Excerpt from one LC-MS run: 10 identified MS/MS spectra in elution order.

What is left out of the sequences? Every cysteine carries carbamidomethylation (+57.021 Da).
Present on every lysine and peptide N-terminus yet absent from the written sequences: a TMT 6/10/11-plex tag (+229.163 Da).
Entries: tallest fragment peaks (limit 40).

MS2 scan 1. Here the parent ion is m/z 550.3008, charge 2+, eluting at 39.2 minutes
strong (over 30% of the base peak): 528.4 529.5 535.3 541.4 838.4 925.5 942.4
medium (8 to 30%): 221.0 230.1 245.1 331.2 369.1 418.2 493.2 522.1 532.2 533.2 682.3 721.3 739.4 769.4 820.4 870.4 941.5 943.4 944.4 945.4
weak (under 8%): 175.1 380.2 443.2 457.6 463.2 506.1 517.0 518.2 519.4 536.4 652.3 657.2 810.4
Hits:
  TSFSSVSR (almost certain, 99%)
Explained intensity: 49%
Bond coverage: 7 of 7
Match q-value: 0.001
Protein match: Keratin, type II cytoskeletal 5 (Krt5, Q922U2)
Order taken from the database: none
What each peak is:
175.1  y_1
245.1  y_2-NH3
331.2  b_1
418.2  b_2
518.2  y_5-NH3
535.3  y_5
536.4  y_5 13C
541.4  parent-H2O^2
652.3  b_4
682.3  y_6
721.3  b_5-H2O
739.4  b_5
769.4  y_7
810.4  a_6
820.4  b_6-H2O
838.4  b_6
925.5  b_7

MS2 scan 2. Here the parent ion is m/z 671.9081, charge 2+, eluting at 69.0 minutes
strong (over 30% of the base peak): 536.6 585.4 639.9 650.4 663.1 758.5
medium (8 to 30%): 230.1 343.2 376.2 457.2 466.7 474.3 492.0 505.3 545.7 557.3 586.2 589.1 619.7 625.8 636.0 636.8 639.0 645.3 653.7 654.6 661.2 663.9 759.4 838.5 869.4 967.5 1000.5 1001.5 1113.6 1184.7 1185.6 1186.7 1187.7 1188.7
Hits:
  LNQPGVEK (almost certain, 98%)
Explained intensity: 51%
Bond coverage: 6 of 7
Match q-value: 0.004
Protein match: Cordon-bleu protein-like 1 (Cobll1, Q3UMF0)
Order taken from the database: G5-V6
What each peak is:
343.2  b_1
376.2  y_1
457.2  b_2
505.3  y_2
557.3  a_3
585.4  b_3
586.2  b_3 13C
661.2  y_4
663.1  parent-H2O^2
758.5  y_5
759.4  y_5 13C
838.5  b_6
869.4  y_6-NH3
967.5  b_7
1000.5  y_7
1001.5  y_7 13C

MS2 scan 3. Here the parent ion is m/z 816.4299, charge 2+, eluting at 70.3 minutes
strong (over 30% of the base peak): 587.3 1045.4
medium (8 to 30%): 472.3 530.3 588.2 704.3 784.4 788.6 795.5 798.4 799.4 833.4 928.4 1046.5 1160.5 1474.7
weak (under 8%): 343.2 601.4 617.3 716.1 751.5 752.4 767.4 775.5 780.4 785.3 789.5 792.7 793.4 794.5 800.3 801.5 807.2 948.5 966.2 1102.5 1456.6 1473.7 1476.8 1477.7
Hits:
  LEDPDESSPGK (almost certain, 99%)
Explained intensity: 61%
Bond coverage: 8 of 10
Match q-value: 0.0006
Protein match: Raftlin-2 (Rftn2, Q8CHX7)
Order taken from the database: P9-K11
What each peak is:
343.2  b_1
472.3  b_2
530.3  y_3
587.3  b_3
588.2  b_3 13C
617.3  y_4
704.3  y_5
833.4  y_6
928.4  b_6
948.5  y_7
1045.4  y_8
1046.5  y_8 13C
1102.5  b_8
1160.5  y_9

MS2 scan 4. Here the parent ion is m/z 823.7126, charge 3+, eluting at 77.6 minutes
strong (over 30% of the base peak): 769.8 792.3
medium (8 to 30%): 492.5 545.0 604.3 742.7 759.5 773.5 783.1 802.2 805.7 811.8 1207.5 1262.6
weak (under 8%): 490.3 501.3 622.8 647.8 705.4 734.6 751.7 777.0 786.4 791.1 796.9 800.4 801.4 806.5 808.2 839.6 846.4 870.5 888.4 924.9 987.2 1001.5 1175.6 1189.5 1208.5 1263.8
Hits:
  TDLANGSLSSSPEEM(ox)SGAEEGR (highly likely, 90%)
Explained intensity: 31%
Bond coverage: 7 of 21
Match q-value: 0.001
Protein match: DDB1- and CUL4-associated factor 8 (Dcaf8, Q8N7N5)
Order taken from the database: T1-S7, P12-M15, S16-A18, E19-R22
What each peak is:
490.3  y_4
545.0  b_9^2
604.3  y_11^2
622.8  b_11-H2O^2
647.8  y_12^2
705.4  y_7
773.5  a_6
800.4  b_14-H2O^2
870.5  b_7-H2O
888.4  b_7
1001.5  b_8
1175.6  b_10
1189.5  y_11-H2O
1207.5  y_11
1208.5  y_11 13C
1262.6  b_11
1263.8  b_11 13C

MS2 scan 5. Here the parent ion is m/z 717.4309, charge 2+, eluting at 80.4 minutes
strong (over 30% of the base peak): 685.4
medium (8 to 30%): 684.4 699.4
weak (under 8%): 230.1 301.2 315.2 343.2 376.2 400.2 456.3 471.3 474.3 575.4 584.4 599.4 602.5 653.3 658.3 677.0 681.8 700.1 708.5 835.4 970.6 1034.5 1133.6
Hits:
  AVAQLM(ox)AQK (highly likely, 90%)
Explained intensity: 14%
Bond coverage: 6 of 8
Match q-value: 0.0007
Protein match: 3-oxoacyl-[acyl-carrier-protein] reductase (Cbr4, Q91VT4)
Order taken from the database: L5-M6, A7-Q8
What each peak is:
301.2  b_1
376.2  y_1
400.2  b_2
471.3  b_3
575.4  y_3
599.4  b_4
684.4  a_5
708.5  parent-H2O^2

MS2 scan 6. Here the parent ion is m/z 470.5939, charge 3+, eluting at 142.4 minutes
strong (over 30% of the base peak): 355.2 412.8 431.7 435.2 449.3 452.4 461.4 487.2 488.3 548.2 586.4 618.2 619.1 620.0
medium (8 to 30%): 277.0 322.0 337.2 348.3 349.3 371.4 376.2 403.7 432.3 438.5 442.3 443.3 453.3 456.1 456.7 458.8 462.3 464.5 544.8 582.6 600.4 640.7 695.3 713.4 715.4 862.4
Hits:
  SAVVEM(ox)LIM(ox)R (almost certain, 99%)
Explained intensity: 43%
Bond coverage: 7 of 9
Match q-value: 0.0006
Protein match: Scaffold protein ILK (Ilk, O55222)
Order taken from the database: S1-V3
What each peak is:
322.0  y_2
348.3  y_5^2
403.7  y_6-H2O^2
412.8  y_6^2
431.7  b_6^2
435.2  y_3
464.5  parent-H2O^3
487.2  b_3
544.8  b_8^2
548.2  y_4
586.4  b_4
618.2  b_9^2
695.3  y_5
715.4  b_5
862.4  b_6

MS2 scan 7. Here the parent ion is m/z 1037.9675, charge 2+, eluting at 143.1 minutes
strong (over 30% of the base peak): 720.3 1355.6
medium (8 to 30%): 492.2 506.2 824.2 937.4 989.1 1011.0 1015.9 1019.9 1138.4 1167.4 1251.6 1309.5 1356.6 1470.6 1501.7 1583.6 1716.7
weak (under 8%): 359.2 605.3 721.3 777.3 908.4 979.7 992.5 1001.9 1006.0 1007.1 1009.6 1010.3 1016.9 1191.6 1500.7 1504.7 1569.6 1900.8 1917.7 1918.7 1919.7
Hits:
  EFVDGMTELGCDSTER (almost certain, 99%)
Explained intensity: 72%
Bond coverage: 11 of 15
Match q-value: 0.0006
Protein match: DCN1-like protein 2 (Dcun1d2, Q8BZJ7)
Order taken from the database: G10-D12, S13-E15
What each peak is:
359.2  b_1
492.2  y_4
506.2  b_2
605.3  b_3
720.3  b_4
721.3  b_4 13C
777.3  b_5
824.2  y_7
908.4  b_6
937.4  y_8
992.5  b_7-NH3
1009.6  b_7
1138.4  b_8
1167.4  y_10
1251.6  b_9
1355.6  y_12
1356.6  y_12 13C
1470.6  y_13
1569.6  y_14
1583.6  b_12
1716.7  y_15
1900.8  b_15

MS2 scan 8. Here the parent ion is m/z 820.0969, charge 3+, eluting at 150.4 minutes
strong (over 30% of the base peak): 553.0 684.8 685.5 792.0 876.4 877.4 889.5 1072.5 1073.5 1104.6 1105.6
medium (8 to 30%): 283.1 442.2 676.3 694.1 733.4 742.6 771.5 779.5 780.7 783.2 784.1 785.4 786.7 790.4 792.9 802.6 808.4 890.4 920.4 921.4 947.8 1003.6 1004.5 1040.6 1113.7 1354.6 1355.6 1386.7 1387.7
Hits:
  VIYQGVNTPGQPVSLEGQQQS (highly likely, 90%)
Explained intensity: 67%
Bond coverage: 10 of 20
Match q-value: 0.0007
Protein match: Myosin-binding protein C, slow-type (Mybpc1, D3YU50)
Order taken from the database: V1-I2, Y3-Q4, P9-Q11, S14-L15, E16-S21
What each peak is:
442.2  b_2
553.0  b_8^2
676.3  y_6
684.8  b_11-H2O^2
694.1  b_11^2
733.4  b_4
742.6  b_12^2
783.2  b_13-H2O^2
790.4  b_5
792.0  b_13^2
876.4  y_8
877.4  y_8 13C
889.5  b_6
890.4  b_6 13C
1003.6  b_7
1072.5  y_10
1073.5  y_10 13C
1104.6  b_8
1105.6  b_8 13C
1354.6  y_13
1386.7  b_11

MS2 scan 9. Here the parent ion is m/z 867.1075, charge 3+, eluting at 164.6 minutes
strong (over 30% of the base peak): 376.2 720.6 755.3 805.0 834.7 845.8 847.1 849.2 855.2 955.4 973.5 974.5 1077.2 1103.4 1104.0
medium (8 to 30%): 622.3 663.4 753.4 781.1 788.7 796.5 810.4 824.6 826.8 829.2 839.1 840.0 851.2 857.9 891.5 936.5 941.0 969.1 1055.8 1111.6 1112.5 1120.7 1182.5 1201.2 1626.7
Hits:
  IVDNGYGYASNGSVYFDTAK (highly likely, 90%)
Explained intensity: 52%
Bond coverage: 11 of 19
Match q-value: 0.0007
Protein match: Cysteine--tRNA ligase, cytoplasmic (Cars1, Q9ER72)
Order taken from the database: I1-G5, S10-G12, S13-V14, D17-T18
What each peak is:
376.2  y_1
663.4  y_4
720.6  b_12^2
755.3  b_13-H2O^2
805.0  b_14-H2O^2
810.4  y_5
826.8  y_13^2
855.2  y_14^2
891.5  b_6
936.5  y_15^2
969.1  b_16^2
973.5  y_6
974.5  y_6 13C
1077.2  b_18^2
1103.4  b_19-H2O^2
1111.6  b_8
1112.5  b_19^2
1182.5  b_9
1626.7  b_14

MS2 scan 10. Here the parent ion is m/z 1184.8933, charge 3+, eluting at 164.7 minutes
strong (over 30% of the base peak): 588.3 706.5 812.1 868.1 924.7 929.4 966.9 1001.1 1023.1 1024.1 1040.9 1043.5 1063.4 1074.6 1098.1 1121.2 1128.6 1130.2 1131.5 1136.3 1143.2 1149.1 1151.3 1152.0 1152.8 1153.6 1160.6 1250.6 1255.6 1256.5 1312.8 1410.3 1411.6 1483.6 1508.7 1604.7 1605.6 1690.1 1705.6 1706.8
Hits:
  DQDFPAHENQPLLLTSGCQENPQEWVDR (highly likely, 90%)
Explained intensity: 44%
Bond coverage: 9 of 27
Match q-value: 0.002
Order taken from the database: D1-D3, F4-Q10, T15-E20, P22-D27
What each peak is:
588.3  b_3
706.5  b_10^2
868.1  b_13^2
924.7  b_14^2
929.4  y_7
966.9  y_16^2
1023.1  y_17^2
1043.5  y_8
1255.6  b_20^2
1312.8  b_21^2
1411.6  b_10
1483.6  y_25^2
1508.7  b_11
1604.7  y_13 or y_27^2
1690.1  b_27^2
1705.6  y_14

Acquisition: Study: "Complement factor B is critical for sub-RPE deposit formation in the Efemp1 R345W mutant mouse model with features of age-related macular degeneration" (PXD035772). Species sampled: Mus musculus. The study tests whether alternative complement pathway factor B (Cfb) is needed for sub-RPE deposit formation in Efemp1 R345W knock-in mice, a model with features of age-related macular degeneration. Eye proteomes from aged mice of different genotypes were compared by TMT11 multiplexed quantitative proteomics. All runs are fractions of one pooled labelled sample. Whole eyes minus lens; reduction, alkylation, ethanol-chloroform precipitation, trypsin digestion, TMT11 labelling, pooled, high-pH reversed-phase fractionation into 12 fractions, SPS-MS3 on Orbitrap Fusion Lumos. Digestion: trypsin. The peptide ions were fragmented by CID; the mass spectrometer was Orbitrap Fusion Lumos. Fragment masses are of low resolution, good to about 0.5 m/z.